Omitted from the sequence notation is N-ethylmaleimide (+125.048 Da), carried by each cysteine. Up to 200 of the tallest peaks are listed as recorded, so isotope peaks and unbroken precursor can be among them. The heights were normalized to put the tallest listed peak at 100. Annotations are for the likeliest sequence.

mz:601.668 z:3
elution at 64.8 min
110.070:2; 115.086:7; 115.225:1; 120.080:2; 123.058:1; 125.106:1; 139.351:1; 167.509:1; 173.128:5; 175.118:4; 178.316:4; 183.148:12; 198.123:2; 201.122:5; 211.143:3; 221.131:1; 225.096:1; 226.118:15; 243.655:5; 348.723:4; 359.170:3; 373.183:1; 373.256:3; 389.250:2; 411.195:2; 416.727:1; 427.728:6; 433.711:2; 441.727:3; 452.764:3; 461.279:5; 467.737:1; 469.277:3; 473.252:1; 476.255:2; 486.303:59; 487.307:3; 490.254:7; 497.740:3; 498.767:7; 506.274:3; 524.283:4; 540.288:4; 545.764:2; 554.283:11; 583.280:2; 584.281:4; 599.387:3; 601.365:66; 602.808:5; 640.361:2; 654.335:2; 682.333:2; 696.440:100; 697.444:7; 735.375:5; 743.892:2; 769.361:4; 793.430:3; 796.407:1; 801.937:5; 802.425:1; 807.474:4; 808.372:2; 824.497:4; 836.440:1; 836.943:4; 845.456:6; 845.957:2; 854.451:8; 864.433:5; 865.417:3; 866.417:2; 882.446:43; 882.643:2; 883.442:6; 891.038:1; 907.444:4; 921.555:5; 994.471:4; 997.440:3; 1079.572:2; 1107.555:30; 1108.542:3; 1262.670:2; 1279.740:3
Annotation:
175.118  y(1) +R
389.250  y(3) +LT
486.303  y(4) +P
243.655  y(4) 2+
599.387  y(5) +I
696.440  y(6) +P
348.723  y(6) 2+
824.497  y(7) +Q
921.555  y(8) +P
461.279  y(8) 2+
640.361  y(11) 2+ +PNF
801.937  y(14) 2+ +VSH
845.456  y(15) 2+ +S
201.122  b(2) +LS
524.283  b(5) +VSH
735.375  b(7) +PN
882.446  b(8) +F
441.727  b(8) 2+
490.254  b(9) 2+ +P
1107.555  b(10) +Q
554.283  b(10) 2+
469.277  y(4)-NH3
807.474  y(7)-NH3
452.764  y(8)-NH3 2+
743.892  y(13)-NH3 2+
793.430  y(14)-NH3 2+
836.943  y(15)-NH3 2+
506.274  b(5)-H2O
864.433  b(8)-H2O
865.417  b(8)-NH3
545.764  b(10)-NH3 2+
173.128  a(2)
854.451  a(8)
183.148  internal PI-CO
198.123  internal PQ-CO
211.143  internal PI
225.096  internal SH
226.118  internal PQ
359.170  internal PNF
411.195  internal SVSH
584.281  internal PNFPQ
110.070  Imm-H
120.080  Imm-F
487.307  y(4) isotope
697.444  y(6) isotope
845.957  y(15) 2+ isotope
866.417  b(8)-NH3 isotope
883.442  b(8) isotope
Proposed sequence: LSVSHPNFPQPIPLTR (99%)
Chemical formula: C83H131N23O22 | Monoisotopic mass: 1801.9839 Da | Matched intensity: 73% | Precursor neutral mass: 1801.982 Da | Order taken from the database: V3-H5, P6-N7, L14-T15

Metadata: Organisms in this study: Yarrowia lipolytica and Rhodotorula toruloides. The sample: strain: IFO0880; material: cells; method: label-free data-dependent acquisition, Orbitrap Fusion Lumos. The peptides come from proteins digested with trypsin. Dissociation method: HCD.